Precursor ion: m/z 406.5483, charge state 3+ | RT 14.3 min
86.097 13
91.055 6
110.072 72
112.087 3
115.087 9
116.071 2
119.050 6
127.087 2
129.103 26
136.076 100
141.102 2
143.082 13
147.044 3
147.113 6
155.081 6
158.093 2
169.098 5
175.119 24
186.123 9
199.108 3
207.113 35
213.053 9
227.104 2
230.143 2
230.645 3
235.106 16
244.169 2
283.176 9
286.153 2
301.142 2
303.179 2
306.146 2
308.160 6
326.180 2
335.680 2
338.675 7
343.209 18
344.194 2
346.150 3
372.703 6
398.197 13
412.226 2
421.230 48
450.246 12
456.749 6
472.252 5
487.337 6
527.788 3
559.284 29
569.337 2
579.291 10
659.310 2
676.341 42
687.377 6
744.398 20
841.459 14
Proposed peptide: YAAAPGKSEPAR
Confidence: high
Other candidates: n/a
Elemental formula: C53H84N16O17; Matched intensity: 61%; Cleavages seen: 10 of 11; Taxon: Dreissena polymorpha; Neutral mass: 1216.623 Da; Order not shown by the fragments: P10-A11
Ion assignments:
86.097 13 unassigned
91.055 6 unassigned
110.072 72 unassigned
112.087 3 imm. R-17
115.087 9 int. AA-28
116.071 2 unassigned
119.050 6 unassigned
127.087 2 int. PG-28
129.103 26 unassigned
136.076 100 imm. Y
141.102 2 int. AP-28
143.082 13 int. AA
147.044 3 unassigned
147.113 6 unassigned
155.081 6 int. PG
158.093 2 y(1)-17
169.098 5 int. AP
175.119 24 y(1)
186.123 9 int. GK
199.108 3 int. EP-28
207.113 35 a(2)
213.053 9 unassigned
227.104 2 int. EP
230.143 2 unassigned
230.645 3 unassigned
235.106 16 b(2)
244.169 2 unassigned
283.176 9 int. PGK
286.153 2 unassigned
301.142 2 unassigned
303.179 2 unassigned
306.146 2 b(3)
308.160 6 unassigned
326.180 2 y(3)-17
335.680 2 y(6)-17^2
338.675 7 unassigned
343.209 18 y(3)
344.194 2 y(6)^2
346.150 3 unassigned
372.703 6 y(7)^2
398.197 13 unassigned
412.226 2 y(8)-18^2
421.230 48 y(8)^2
450.246 12 unassigned
456.749 6 y(9)^2
472.252 5 y(4)
487.337 6 unassigned
527.788 3 y(11)^2
559.284 29 y(5)
569.337 2 unassigned
579.291 10 unassigned
659.310 2 unassigned
676.341 42 unassigned
687.377 6 y(6)
744.398 20 y(7)
841.459 14 y(8)

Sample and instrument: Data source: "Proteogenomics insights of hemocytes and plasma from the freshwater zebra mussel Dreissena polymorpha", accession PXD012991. The material is from Dreissena polymorpha. Digestion protease: trypsin. MS used: Q Exactive.